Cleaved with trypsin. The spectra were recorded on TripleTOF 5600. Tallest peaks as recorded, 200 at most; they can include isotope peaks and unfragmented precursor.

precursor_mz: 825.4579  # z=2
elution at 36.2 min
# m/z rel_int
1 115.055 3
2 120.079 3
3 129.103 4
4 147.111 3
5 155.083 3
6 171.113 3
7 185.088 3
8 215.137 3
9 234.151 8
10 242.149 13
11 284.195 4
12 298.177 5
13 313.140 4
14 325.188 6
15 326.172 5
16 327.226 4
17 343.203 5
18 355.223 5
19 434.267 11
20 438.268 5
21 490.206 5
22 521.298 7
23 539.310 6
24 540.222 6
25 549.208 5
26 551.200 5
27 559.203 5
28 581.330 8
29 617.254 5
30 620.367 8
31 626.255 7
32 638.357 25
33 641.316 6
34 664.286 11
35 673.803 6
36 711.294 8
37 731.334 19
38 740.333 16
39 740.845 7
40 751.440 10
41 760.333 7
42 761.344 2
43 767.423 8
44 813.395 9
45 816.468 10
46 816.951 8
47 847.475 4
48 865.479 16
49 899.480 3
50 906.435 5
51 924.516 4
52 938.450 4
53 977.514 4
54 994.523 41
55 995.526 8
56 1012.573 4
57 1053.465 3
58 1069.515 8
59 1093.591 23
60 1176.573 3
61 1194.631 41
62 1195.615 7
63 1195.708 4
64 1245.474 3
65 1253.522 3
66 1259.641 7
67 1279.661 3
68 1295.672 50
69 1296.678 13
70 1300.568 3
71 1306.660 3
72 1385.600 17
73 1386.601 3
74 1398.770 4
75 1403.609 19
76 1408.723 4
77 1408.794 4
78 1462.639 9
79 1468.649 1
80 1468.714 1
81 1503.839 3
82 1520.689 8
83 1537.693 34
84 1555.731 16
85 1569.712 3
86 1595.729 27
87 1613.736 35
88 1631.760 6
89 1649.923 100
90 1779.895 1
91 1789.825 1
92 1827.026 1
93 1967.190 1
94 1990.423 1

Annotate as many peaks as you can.
147.111 y1
434.267 y4
581.330 y5
638.357 y6
751.440 y7
865.479 y8
994.523 y9
1093.591 y10
1194.631 y11
1295.672 y12
1408.794 y13
242.149 b3
899.480 b9
1012.573 b10
129.103 y1-H2O
847.475 y8-H2O
977.514 y9-NH3
1503.839 y14-H2O
438.268 b5-H2O
539.310 b6-H2O
767.423 b8-H2O
1398.770 b14-H2O
816.468 prec-H2O++
816.951 prec-NH3++
1649.923 prec
284.195 internal-GLL
120.079 imm F
995.526 y9 M+1
1296.678 y12 M+1

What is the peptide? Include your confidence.
AGLLTTVENLGFSLSK, high

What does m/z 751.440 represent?
Peak m/z 751.440 -> y7: the last 7 residues (LGFSLSK), charge 1+.

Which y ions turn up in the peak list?
y1, y4, y5, y6, y7, y8, y9, y10, y11, y12 and y13.